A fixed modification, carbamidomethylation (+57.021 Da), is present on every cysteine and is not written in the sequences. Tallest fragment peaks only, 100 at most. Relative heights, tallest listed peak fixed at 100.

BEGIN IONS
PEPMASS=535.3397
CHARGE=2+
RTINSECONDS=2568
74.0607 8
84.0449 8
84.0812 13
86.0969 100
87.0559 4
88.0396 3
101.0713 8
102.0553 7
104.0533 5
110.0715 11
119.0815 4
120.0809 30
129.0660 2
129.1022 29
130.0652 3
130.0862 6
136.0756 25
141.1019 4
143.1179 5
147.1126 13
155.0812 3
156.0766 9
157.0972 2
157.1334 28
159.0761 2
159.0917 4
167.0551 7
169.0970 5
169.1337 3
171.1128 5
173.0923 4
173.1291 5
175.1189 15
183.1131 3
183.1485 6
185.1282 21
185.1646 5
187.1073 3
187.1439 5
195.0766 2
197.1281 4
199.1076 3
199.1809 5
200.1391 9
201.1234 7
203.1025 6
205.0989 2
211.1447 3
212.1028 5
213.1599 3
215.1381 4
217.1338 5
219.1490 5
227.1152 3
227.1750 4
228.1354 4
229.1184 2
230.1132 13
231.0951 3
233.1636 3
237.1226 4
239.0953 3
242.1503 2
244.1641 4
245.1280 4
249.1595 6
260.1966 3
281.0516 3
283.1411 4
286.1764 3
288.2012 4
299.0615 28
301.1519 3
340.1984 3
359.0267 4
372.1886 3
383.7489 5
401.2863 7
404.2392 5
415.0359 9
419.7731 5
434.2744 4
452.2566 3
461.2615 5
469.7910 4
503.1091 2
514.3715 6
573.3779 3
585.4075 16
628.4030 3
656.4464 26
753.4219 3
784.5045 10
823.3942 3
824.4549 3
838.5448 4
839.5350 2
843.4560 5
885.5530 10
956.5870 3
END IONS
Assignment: LATQAAILLR
Confidence: 99%
Mods: none; Formula: C48H88N14O13; Calculated mass: 1068.6655 Da; Precursor error: -0.6 ppm; Explained intensity: 39%; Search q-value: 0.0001; Stretches of unproven order: none
Peak labels:
74.0607: T immonium
84.0449: Q-NH3 immonium
86.0969: L/I immonium
101.0713: Q immonium
157.1334: a2
175.1189: y1
185.1282: b2
283.1411: internal ATQ-H2O
286.1764: b3
288.2012: y2
301.1519: internal ATQ
372.1886: internal ATQA
401.2863: y3
434.2744: y8-H2O^2+
469.7910: y9-H2O^2+
514.3715: y4
585.4075: y5
656.4464: y6
784.5045: y7
885.5530: y8
956.5870: y9

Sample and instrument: Proteins were proteolysed with trypsin.